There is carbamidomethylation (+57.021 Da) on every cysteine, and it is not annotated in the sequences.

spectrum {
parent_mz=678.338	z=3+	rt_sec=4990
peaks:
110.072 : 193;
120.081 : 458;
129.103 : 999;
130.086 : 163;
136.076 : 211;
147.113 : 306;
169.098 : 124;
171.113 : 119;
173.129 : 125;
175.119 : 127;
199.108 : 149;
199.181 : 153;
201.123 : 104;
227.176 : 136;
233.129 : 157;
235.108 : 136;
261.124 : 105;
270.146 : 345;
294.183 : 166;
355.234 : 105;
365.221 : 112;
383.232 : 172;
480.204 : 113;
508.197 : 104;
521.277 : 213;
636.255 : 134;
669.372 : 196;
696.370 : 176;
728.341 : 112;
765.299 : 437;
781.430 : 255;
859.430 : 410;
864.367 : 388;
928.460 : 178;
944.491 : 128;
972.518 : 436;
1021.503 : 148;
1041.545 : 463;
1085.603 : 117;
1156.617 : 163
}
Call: CVQ[Ammonia-loss]HQEVKPYTMALAFK (55%); alternatively CVQHQ[Ammonia-loss]EVKPYTMALAFK (15%); alternatively other (30%)
The fragments leave the site open.
Measured neutral mass: 2031.992 Da
Peak labels under the best match:
ion	m/z
y1	147.11
y2	294.18
y3	365.22
y7	781.43
y8	944.49
y9	1041.55
y9^2+	521.28
b4	508.20
b5	636.26
b6	765.30
b7	864.37
y1-H2O	129.10
y1-NH3	130.09
a4	480.20
internal PY-CO	233.13
internal PY	261.12
imm(H)	110.07
imm(F)	120.08
imm(Y)	136.08

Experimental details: In terms of species, the sample is from Mus musculus. Conditions of this sample: genotype: wild type; health: healthy. The protein sample was treated with trypsin for digestion. Fragmentation was carried out by HCD, with Q Exactive HF-X as the instrument.